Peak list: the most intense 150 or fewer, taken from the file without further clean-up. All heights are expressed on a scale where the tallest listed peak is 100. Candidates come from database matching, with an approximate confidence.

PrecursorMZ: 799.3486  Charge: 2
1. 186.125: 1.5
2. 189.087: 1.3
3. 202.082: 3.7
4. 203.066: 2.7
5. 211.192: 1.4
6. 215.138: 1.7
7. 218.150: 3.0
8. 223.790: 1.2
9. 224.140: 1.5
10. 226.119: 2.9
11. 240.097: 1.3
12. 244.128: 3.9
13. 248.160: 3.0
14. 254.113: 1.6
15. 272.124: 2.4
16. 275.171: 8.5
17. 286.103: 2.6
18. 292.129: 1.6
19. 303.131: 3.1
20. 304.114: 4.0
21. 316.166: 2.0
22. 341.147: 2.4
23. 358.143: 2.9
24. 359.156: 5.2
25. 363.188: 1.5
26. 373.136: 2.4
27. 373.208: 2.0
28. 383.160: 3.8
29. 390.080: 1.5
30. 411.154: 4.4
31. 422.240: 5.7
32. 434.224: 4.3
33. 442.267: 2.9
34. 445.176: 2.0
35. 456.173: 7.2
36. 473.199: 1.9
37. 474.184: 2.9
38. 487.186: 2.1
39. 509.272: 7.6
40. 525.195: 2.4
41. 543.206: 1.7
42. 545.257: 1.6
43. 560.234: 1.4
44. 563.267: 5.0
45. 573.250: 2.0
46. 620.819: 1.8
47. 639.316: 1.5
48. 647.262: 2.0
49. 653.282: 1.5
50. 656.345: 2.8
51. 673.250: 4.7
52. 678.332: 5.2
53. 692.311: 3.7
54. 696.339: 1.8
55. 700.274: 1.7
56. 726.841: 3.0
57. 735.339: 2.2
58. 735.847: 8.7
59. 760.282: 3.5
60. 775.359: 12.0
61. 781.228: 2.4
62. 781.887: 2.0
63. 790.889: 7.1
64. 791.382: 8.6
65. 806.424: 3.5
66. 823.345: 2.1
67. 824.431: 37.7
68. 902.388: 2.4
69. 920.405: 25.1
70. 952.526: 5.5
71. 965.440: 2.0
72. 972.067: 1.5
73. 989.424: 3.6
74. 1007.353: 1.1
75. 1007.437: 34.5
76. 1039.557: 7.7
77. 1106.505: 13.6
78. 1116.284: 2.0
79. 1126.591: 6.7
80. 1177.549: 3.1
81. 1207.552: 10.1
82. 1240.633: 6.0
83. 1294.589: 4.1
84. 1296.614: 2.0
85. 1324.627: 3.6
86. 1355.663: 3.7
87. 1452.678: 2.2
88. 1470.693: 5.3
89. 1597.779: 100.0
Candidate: SN[Deamidated]TSTVSPMEEADTK
Conf.: 98%
Also possible: none close
Modified residues: deamidation on N2; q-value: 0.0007; Species: Saccharomyces cerevisiae; Neutral mass: 1596.683 Da; Order taken from the database: S1-N2, T14-K15
Peak annotations: [(248.160, "y(2)"), (363.188, "y(3)"), (434.224, "y(4)"), (563.267, "y(5)"), (692.311, "y(6)"), (823.345, "y(7)"), (920.405, "y(8)"), (1007.437, "y(9)"), (1106.505, "y(10)"), (1207.552, "y(11)"), (1294.589, "y(12)"), (203.066, "b(2)"), (304.114, "b(3)"), (545.257, "y(5)-H2O"), (902.388, "y(8)-H2O"), (989.424, "y(9)-H2O"), (286.103, "b(3)-H2O"), (373.136, "b(4)-H2O"), (474.184, "b(5)-H2O"), (573.250, "b(6)-H2O"), (358.143, "PME internal"), (445.176, "SPME internal"), (487.186, "PMEE internal"), (673.250, "PMEEAD internal")]

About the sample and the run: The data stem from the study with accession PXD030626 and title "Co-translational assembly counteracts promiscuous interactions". The sample was prepared from Saccharomyces cerevisiae. Proteolytic enzyme: trypsin. Measurements were performed with Orbitrap Fusion Lumos as the instrument. Charge deconvolution was applied to those fragments whose charge was readable.